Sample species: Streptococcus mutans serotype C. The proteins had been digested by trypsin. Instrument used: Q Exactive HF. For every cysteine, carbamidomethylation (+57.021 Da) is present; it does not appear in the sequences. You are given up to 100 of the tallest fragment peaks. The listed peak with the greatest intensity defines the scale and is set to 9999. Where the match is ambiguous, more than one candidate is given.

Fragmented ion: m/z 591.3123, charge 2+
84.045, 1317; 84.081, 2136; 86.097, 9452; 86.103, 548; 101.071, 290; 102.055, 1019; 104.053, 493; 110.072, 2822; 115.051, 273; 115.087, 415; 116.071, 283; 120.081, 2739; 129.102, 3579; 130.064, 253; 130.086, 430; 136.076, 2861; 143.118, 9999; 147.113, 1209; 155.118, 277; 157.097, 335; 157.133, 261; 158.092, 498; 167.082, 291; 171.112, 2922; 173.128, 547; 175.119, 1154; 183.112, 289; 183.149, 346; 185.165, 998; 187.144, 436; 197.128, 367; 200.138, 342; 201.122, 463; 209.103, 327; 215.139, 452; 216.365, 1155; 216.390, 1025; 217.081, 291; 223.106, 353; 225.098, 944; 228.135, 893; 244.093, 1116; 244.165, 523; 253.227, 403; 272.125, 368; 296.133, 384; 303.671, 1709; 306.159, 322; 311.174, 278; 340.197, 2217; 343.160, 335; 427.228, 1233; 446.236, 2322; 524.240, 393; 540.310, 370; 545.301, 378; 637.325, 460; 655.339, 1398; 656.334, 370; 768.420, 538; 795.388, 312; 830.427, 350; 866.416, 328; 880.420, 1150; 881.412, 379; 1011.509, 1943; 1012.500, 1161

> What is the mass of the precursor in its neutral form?
Neutral mass = 2 × (m/z − 1.00728) = 1180.610 Da.

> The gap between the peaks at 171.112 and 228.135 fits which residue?
Between the peaks lies a gap of 57.023, matching glycine (G), for which the residue mass is 57.021.

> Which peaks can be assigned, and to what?
imm L/I at 86.097, imm H at 110.072, internal VG-CO at 129.102, a2 at 143.118, internal VG at 157.097, b2 at 171.112, internal LS-CO at 173.128, internal LS-H2O at 183.112, a3 at 200.138, internal LS at 201.122, internal HA at 209.103, internal SH at 225.098, b3 at 228.135, internal GDA at 244.093, internal VGD at 272.125, internal SHA at 296.133, y3 at 340.197, b4 at 343.160, y4 at 427.228, y5 at 540.310, y6-H2O at 637.325, y6 at 655.339, y7 at 768.420, y10 at 1011.509

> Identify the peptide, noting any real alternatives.
1) AVGDALDLSHAL | 99%

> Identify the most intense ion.
At m/z 143.118: a2, corresponding to the first 2 residues (AV), charge 1+, minus CO.

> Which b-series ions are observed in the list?
b2, b3 and b4.

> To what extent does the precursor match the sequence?
Computed m/z 591.3117, giving +1.1 ppm error.